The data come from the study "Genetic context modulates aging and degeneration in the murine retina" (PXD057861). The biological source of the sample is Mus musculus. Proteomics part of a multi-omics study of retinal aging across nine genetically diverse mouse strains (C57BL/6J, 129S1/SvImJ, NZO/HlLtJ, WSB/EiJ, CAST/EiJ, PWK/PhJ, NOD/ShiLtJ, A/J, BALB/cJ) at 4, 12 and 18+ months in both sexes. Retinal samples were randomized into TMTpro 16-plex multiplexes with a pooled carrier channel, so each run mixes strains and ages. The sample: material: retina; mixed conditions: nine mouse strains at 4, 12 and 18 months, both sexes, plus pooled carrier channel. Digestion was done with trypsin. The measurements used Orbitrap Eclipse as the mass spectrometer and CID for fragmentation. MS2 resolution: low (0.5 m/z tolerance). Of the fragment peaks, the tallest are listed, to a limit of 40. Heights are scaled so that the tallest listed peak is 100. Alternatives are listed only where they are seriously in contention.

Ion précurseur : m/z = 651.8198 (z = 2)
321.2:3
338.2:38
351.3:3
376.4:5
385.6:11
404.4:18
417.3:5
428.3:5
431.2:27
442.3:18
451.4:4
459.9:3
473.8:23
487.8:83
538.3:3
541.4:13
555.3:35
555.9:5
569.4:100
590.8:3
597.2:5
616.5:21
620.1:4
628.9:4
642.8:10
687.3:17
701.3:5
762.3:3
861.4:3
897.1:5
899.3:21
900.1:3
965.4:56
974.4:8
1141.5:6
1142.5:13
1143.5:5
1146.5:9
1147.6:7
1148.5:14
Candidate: [TMTpro]-VHC[Carbamidomethyl]C[Carbamidomethyl]LYF, probability 99%
Molecular formula: C53[13C]7H88N12[15N]2O14S2 | Theoretical neutral mass: 1301.6221 Da | Precursor error: +2.2 ppm | Precursor neutral mass: 1301.625 Da | Order not shown by the fragments: none
Matched peaks: 569.4 -> b6²⁺ | 487.8 -> b5²⁺ | 431.2 -> b4²⁺ | 899.3 -> y6 | 442.3 -> y3 | 404.4 -> b1 | 541.4 -> b2 | 642.8 -> precursor-H2O²⁺ | 974.4 -> b5 | 376.4 -> a1 | 701.3 -> b3 | 762.3 -> y5 | 900.1 -> y6 isotope | 861.4 -> b4